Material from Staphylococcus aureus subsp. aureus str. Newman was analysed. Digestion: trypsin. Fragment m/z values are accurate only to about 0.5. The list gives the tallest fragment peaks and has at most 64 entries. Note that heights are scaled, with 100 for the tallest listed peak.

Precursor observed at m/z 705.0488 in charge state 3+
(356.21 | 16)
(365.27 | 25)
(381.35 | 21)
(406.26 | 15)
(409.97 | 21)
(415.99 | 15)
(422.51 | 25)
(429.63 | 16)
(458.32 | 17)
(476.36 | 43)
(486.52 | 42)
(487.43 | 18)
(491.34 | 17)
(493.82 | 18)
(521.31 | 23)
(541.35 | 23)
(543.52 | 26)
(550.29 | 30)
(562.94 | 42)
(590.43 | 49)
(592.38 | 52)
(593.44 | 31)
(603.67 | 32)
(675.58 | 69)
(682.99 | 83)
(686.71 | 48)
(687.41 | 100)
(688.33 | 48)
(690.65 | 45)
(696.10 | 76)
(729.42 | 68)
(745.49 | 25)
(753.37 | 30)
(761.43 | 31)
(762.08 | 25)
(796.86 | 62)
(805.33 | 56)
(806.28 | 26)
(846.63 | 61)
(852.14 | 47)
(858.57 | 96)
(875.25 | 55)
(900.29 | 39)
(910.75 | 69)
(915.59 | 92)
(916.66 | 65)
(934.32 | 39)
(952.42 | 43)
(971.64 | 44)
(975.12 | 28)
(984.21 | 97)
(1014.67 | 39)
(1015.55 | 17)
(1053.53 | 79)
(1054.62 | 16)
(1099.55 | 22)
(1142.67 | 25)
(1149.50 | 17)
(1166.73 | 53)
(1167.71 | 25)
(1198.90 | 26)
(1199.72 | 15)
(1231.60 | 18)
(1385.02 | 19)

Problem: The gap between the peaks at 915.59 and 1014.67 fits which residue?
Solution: The match is valine (V): gap 99.08, residue mass 99.07.

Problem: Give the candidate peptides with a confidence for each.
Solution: FRPSQEIIQVWHAVGAFK
Probability correct: 0.99
Next best: none found

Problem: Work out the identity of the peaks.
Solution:
y3 365.27
y5 521.31
y6 592.38
y7 729.42
y8 915.59
y8++ 458.32
y9 1014.67
y10 1142.67
b6 745.49
b7 858.57
b8 971.64
b8++ 486.52
b9 1099.55
b9++ 550.29
b12++ 761.43
b13++ 796.86
b14++ 846.63
b15++ 875.25
b16++ 910.75
b9-H2O++ 541.35
y8 M+1 916.66
y9 M+1 1015.55

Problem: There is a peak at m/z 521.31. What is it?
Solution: What appears at m/z 521.31 is y5, namely the last 5 residues (VGAFK), charge 1+.

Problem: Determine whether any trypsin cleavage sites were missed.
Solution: Zero missed sites.

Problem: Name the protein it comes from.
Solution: CDP-glycerol glycerophosphotransferase family protein (NWMN_0187, A0A0H3KA93), residues 291 to 308.